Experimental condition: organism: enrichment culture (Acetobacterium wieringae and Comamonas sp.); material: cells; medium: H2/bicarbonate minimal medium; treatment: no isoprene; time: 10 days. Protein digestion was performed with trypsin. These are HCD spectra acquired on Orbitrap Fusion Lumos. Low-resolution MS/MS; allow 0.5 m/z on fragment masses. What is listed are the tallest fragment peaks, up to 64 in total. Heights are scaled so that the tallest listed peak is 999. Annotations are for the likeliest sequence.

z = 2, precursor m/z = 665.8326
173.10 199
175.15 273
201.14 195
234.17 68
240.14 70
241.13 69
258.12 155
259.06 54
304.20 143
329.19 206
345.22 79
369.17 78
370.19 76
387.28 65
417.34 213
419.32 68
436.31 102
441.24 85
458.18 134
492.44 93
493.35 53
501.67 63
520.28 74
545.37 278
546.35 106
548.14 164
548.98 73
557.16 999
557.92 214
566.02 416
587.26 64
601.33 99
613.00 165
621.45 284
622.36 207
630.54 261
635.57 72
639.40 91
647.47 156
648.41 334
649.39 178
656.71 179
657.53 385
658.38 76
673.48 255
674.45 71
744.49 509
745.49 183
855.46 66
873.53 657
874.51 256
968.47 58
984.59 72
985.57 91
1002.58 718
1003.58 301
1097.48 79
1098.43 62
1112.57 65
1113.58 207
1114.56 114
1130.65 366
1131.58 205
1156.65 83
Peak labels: 175.15 y1+, 304.20 y2+, 417.34 y3+, 545.37 y4+, 673.48 y5+, 744.49 y6+, 873.53 y7+, 1002.58 y8+, 1130.65 y9+, 566.02 y9++, 630.54 y10++, 201.14 b2+, 329.19 b3+, 458.18 b4+, 587.26 b5+, 1156.65 b10+, 855.46 y7-H2O+, 984.59 y8-H2O+, 985.57 y8-NH3+, 1112.57 y9-H2O+, 1113.58 y9-NH3+, 441.24 b4-NH3+, 173.10 a2+, 656.71 precursor-H2O++, 546.35 y4+ iso1, 674.45 y5+ iso1, 745.49 y6+ iso1, 874.51 y7+ iso1, 1003.58 y8+ iso1, 1114.56 y9-NH3+ iso1, 1131.58 y9+ iso1
First choice: AEQEEAQKIER
Confidence: near certain, 99%
Modified residues: none
Chemical formula: C54H91N17O22
Matched intensity: 59%
Backbone bonds with an ion: 10 of 10
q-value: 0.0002
Residues the ladder does not order: none